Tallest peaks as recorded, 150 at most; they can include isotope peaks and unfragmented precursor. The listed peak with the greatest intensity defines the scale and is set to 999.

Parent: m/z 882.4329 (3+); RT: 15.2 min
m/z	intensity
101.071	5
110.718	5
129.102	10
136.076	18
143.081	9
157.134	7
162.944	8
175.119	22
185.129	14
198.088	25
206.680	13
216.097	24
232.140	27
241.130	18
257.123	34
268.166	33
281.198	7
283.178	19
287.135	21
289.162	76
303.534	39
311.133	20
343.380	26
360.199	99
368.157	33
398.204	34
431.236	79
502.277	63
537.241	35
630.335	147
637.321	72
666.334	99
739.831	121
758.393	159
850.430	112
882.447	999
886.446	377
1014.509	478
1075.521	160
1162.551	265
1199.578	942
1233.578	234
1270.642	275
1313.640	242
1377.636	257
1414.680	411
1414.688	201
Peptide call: GAYYAGPKPADAAAAAGQQQQQAAAGGR (0.99)
Modifications: none
Calculated monoisotopic mass: 2644.2742 Da
Share of listed intensity explained: 52%
Protein: Small-subunit processome Utp21 domain-containing protein (CHLRE_10g466250v5, A0A2K3DCA0)
Protein positions: 508-535
Precursor neutral mass: 2644.277 Da
Assigned peaks: y1 (175.119) | y2 (232.140) | y3 (289.162) | y4 (360.199) | y5 (431.236) | y6 (502.277) | y7 (630.335) | y8 (758.393) | y9 (886.446) | y10 (1014.509) | y12 (1199.578) | y13 (1270.642) | b12 (1162.551) | b13 (1233.578) | a2 (101.071) | AA internal (143.081) | QQ internal (257.123) | GPK internal (283.178) | imm. Y (136.076)

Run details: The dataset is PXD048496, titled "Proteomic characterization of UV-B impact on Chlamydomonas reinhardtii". The sample comes from Chlamydomonas reinhardtii. The peptides result from digestion with trypsin. The instrument in this experiment was Q Exactive HF.